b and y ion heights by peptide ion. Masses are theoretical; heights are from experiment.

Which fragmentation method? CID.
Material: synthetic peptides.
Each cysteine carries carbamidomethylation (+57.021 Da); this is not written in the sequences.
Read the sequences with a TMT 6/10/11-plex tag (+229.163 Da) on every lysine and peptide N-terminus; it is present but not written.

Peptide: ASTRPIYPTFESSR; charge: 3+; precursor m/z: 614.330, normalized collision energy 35
175.119 20 y1
262.151 20 y2
301.207 70 b1
323.198 220 b4²⁺
349.183 250 y3
363.674 30 y6²⁺
371.724 20 b5²⁺
388.239 40 b2
412.201 40 y7²⁺
428.266 40 b6²⁺
478.226 30 y4
489.287 70 b3
493.733 40 y8²⁺
509.798 100 b7²⁺
550.275 40 y9²⁺
558.324 60 b8²⁺
598.801 190 y10²⁺
625.294 90 y5
645.388 40 b4
676.852 30 y11²⁺
682.382 220 b10²⁺
726.342 90 y6
727.375 50 y12²⁺
742.441 10 b5
746.904 999 b11²⁺
770.891 70 y13²⁺
790.420 260 b12²⁺
823.394 440 y7
833.936 290 b13²⁺
986.458 110 y8
1018.588 40 b7
1196.595 210 y10

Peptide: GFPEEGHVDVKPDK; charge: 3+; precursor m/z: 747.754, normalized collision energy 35
287.192 40 b1
376.276 420 y1
434.260 160 b2
473.310 110 y4²⁺
491.303 20 y2
492.243 70 b7²⁺
522.845 999 y5²⁺
531.313 10 b3
541.777 30 b8²⁺
580.358 150 y6²⁺
588.355 490 y3
599.291 160 b9²⁺
629.892 90 y7²⁺
648.825 30 b10²⁺
660.355 120 b4
698.422 70 y8²⁺
726.932 390 y9²⁺
789.398 140 b5
791.454 120 y10²⁺
827.454 669 b11²⁺
846.419 120 b6
855.975 10 y11²⁺
875.980 30 b12²⁺
904.501 410 y12²⁺
933.494 599 b13²⁺
945.613 100 y4
978.036 60 y13²⁺
983.478 70 b7
1044.682 200 y5
1082.547 60 b8
1159.709 80 y6
1197.574 400 b9
1258.777 20 y7
1296.642 40 b10

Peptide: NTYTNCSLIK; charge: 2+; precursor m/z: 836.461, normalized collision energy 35
344.213 280 b1
376.276 999 y1
445.261 310 b2
489.360 450 y2
602.444 220 y3
608.324 440 b3
689.476 320 y4
709.372 230 b4
823.415 230 b5
849.507 220 y5
963.549 410 y6
983.445 230 b6
1064.597 609 y7
1070.477 240 b7
1183.562 569 b8
1227.661 470 y8
1296.646 919 b9
1328.708 320 y9

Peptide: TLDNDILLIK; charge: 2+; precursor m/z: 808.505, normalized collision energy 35
331.218 120 b1
376.276 549 y1
444.302 110 b2
489.360 390 y2
559.329 999 b3
602.444 370 y3
673.372 80 b4
715.528 290 y4
788.399 889 b5
828.612 649 y5
901.483 280 b6
943.639 90 y6
1014.567 340 b7
1057.682 729 y7
1127.651 420 b8
1172.709 140 y8
1240.735 360 b9
1285.793 100 y9

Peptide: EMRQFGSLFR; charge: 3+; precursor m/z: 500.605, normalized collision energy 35
175.119 150 y1
261.655 10 y4²⁺
322.187 70 y2
323.681 320 b3²⁺
359.213 330 b1
387.710 70 b4²⁺
435.271 70 y3
461.244 30 b5²⁺
490.253 170 b2
522.303 100 y4
533.271 300 b7²⁺
571.300 999 y9²⁺
579.325 390 y5
589.813 490 b8²⁺
646.354 50 b3
663.347 719 b9²⁺
726.393 210 y6
854.452 150 y7
1065.535 10 b7
1178.619 30 b8

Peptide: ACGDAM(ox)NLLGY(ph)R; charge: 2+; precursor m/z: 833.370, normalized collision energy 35
301.207 70 b1
418.149 20 y2
461.238 70 b2
475.170 110 y3
518.259 50 b3
588.254 100 y4
633.286 999 b4
683.270 20 y11²⁺
701.338 60 y5
704.323 90 b5
815.381 170 y6
851.359 50 b6
962.417 30 y7
965.402 60 b7
1033.454 579 y8
1078.486 90 b8
1148.481 30 y9
1191.570 140 b9
1205.502 50 y10
1248.591 30 b10
1365.533 30 y11
1491.621 40 b11

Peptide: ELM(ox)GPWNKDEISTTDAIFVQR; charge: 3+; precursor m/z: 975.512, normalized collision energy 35
303.178 20 y2
331.703 80 y5²⁺
359.213 150 b1
402.246 30 y3
472.297 130 b2
475.259 10 y8²⁺
549.314 90 y4
619.332 70 b3
662.398 60 y5
676.354 40 b4
690.362 10 y12²⁺
715.897 100 b8²⁺
733.436 919 y6
747.875 20 y13²⁺
773.406 659 b5
837.932 230 b10²⁺
848.462 170 y7
894.474 300 b11²⁺
926.504 160 y14²⁺
937.990 190 b12²⁺
949.510 170 y8
959.486 80 b6
983.526 60 y15²⁺
1039.037 40 b14²⁺
1050.558 120 y9
1073.529 40 b7
1076.565 50 y16²⁺
1096.551 999 b15²⁺
1125.092 140 y17²⁺
1132.069 240 b16²⁺
1137.590 390 y10
1153.603 410 y18²⁺
1188.611 250 b17²⁺
1227.120 140 y19²⁺
1250.674 220 y11
1262.146 200 b18²⁺
1283.662 180 y20²⁺
1311.680 130 b19²⁺
1375.709 200 b20²⁺
1379.717 440 y12
1494.743 90 y13

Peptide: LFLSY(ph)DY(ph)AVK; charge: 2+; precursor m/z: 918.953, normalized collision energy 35
343.254 330 b1
376.276 999 y1
452.723 10 y5²⁺
475.344 170 y2
490.323 380 b2
546.381 110 y3
574.237 30 y6²⁺
603.407 340 b3
617.753 30 y7²⁺
674.295 20 y8²⁺
690.439 180 b4
747.830 40 y9²⁺
789.411 360 y4
904.438 290 y5
933.468 40 b5
1048.495 350 b6
1147.468 70 y6
1234.500 320 y7
1291.525 80 b7
1347.584 210 y8
1362.562 90 b8
1461.631 250 b9
1494.652 110 y9

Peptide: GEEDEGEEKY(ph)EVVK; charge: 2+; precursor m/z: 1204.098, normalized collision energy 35
376.276 300 y1
416.234 100 b2
475.344 140 y2
545.277 170 b3
574.413 140 y3
660.304 999 b4
703.455 70 y4
789.346 380 b5
809.928 80 y9²⁺
846.368 170 b6
852.874 20 b10²⁺
874.450 90 y10²⁺
917.395 110 b11²⁺
931.963 50 y11²⁺
946.485 60 y5
966.929 120 b12²⁺
975.410 310 b7
996.484 70 y12²⁺
1016.464 250 b13²⁺
1061.006 30 y13²⁺
1104.453 300 b8
1303.743 140 y6
1432.785 30 y7
1461.711 80 b9
1561.828 20 y8
1618.849 240 y9
1704.741 20 b10
1747.892 210 y10
1833.783 100 b11
1862.919 90 y11
1932.852 70 b12
1991.962 10 y12

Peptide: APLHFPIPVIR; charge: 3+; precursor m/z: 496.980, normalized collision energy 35
324.705 999 b4²⁺
347.734 40 y6²⁺
398.260 519 b2
421.268 80 y7²⁺
446.766 20 b6²⁺
484.324 150 y4
489.798 20 y8²⁺
503.308 20 b7²⁺
511.344 320 b3
597.408 20 y5
648.403 140 b4
657.910 20 b10²⁺
694.461 799 y6
795.471 50 b5
841.529 80 y7

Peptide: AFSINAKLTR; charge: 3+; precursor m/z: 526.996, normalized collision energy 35
175.119 240 y1
276.167 40 y2
301.207 160 b1
373.758 80 y4²⁺
389.251 80 y3
409.276 120 y5²⁺
448.276 160 b2
466.298 160 y6²⁺
535.308 280 b3
566.356 200 y8²⁺
595.869 639 b7²⁺
639.890 679 y9²⁺
648.392 400 b4
652.411 839 b8²⁺
702.934 999 b9²⁺
762.435 80 b5

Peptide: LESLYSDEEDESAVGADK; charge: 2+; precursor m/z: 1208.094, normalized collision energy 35
343.254 20 b1
376.276 490 y1
472.297 220 b2
491.303 140 y2
559.329 330 b3
560.788 10 y9²⁺
562.340 100 y3
619.361 559 y4
672.413 410 b4
718.430 280 y5
789.467 170 y6
790.860 10 y13²⁺
835.476 490 b5
876.499 360 y7
922.508 170 b6
1005.541 789 y8
1036.971 60 y17²⁺
1037.535 999 b7
1120.568 240 y9
1166.578 250 b8
1249.611 210 y10
1295.620 210 b9
1378.654 699 y11
1410.647 869 b10
1493.680 160 y12
1539.690 300 b11
1580.713 350 y13
1626.722 160 b12
1697.759 220 b13
1743.776 330 y14
1796.828 529 b14
1853.849 60 b15
1856.860 110 y15
1924.886 130 b16
1943.892 150 y16

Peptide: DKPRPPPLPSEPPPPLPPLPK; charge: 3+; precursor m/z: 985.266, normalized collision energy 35
345.197 40 b1
376.276 90 y1
390.763 160 y5²⁺
473.328 500 y2
544.357 280 y8²⁺
586.413 80 y3
592.884 120 y9²⁺
623.887 20 b7²⁺
641.410 649 y10²⁺
680.429 50 b8²⁺
683.465 110 y4
702.455 40 b2
728.956 20 b9²⁺
749.448 10 y12²⁺
772.472 90 b10²⁺
780.518 789 y5
797.974 10 y13²⁺
836.993 999 b11²⁺
885.519 480 b12²⁺
893.602 50 y6
903.042 20 y15²⁺
934.046 210 b13²⁺
951.569 40 y16²⁺
955.609 110 b4
990.655 50 y7
1000.095 20 y17²⁺
1031.099 90 b15²⁺
1087.708 999 y8
1126.672 70 y19²⁺
1136.167 40 b17²⁺
1184.760 190 y9
1241.235 310 b19²⁺
1281.813 350 y10
1305.301 40 y20²⁺
1359.851 70 b8
1543.936 20 b10
1594.941 20 y13
1672.979 430 b11
1770.031 40 b12